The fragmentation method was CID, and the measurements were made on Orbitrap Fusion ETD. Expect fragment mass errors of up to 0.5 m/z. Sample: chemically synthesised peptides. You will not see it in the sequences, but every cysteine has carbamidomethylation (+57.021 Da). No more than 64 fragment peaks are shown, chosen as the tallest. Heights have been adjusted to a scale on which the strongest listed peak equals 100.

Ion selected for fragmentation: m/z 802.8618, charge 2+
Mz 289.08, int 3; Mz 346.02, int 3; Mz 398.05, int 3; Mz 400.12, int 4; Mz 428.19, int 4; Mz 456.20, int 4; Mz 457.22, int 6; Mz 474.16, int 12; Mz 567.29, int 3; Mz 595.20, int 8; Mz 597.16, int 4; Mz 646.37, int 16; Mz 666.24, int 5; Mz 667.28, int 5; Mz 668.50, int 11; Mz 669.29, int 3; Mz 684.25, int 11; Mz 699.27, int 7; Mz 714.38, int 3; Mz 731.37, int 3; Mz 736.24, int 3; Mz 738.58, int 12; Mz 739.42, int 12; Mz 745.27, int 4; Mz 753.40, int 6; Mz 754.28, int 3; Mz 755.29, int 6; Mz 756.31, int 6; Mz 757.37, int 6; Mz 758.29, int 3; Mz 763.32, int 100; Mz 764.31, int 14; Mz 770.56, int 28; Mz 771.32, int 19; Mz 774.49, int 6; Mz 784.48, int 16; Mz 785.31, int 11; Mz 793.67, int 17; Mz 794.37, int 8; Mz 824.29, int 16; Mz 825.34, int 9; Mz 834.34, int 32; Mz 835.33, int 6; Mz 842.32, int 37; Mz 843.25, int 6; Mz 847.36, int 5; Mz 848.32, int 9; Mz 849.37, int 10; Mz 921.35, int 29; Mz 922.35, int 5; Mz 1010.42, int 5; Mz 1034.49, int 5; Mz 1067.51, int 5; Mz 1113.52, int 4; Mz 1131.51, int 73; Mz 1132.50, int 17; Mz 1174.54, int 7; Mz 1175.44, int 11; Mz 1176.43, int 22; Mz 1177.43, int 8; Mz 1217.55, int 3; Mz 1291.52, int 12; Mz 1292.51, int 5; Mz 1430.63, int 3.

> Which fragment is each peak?
595.20 (y5), 763.32 (y7), 834.34 (y8), 921.35 (y9), 1034.49 (y10), 1131.51 (y11), 1291.52 (y12), 646.37 (y12^2), 774.49 (y15^2), 474.16 (b5), 684.25 (b7), 771.32 (b8), 842.32 (b9), 1010.42 (b11), 1067.51 (b12), 1430.63 (b15), 745.27 (y7-H2O), 1113.52 (y11-H2O), 456.20 (b5-H2O), 457.22 (b5-NH3), 753.40 (b8-H2O), 824.29 (b9-H2O), 793.67 (prec-H2O^2), 764.31 (y7+i), 835.33 (y8+i), 843.25 (b9+i), 1132.50 (y11+i), 1292.51 (y12+i)

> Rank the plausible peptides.
GAGQCPLSAPAGTM[Oxidation]DR
ID confidence: secure, 99%

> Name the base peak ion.
The peak at m/z 763.32 is y7: the last 7 residues (PAGTMDR), charge 1+.

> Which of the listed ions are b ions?
b5, b7, b8, b9, b11, b12 and b15.